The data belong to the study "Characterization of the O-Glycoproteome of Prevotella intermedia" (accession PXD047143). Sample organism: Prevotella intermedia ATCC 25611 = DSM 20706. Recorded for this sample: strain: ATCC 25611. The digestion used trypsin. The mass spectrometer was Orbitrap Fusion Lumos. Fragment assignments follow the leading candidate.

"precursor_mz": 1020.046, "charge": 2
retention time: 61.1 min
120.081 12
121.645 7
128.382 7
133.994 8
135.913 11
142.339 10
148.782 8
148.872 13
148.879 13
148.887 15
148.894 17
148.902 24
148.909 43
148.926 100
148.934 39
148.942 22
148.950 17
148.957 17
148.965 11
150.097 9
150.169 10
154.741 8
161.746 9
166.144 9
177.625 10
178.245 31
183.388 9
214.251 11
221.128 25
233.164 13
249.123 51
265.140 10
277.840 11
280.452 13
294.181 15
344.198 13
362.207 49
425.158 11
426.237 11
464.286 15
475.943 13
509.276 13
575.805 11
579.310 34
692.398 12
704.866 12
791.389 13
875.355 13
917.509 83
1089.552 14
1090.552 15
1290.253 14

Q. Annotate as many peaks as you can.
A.
| m/z | ion |
|---|---|
| 120.081 | immonium F |
| 221.128 | a(2) |
| 249.123 | b(2) |
| 294.181 | y(2) |
| 344.198 | b(3)-H2O |
| 362.207 | b(3) |
| 464.286 | y(4) |
| 509.276 | b(4) |
| 579.310 | y(5) |
| 692.398 | y(6) |
| 917.509 | y(8) |
| 1089.552 | y(10) |
| 1090.552 | y(10) 13C |

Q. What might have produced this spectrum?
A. TFLFIGTGLGDPQIN[+0.9840]GIFK
Estimated probability: 99%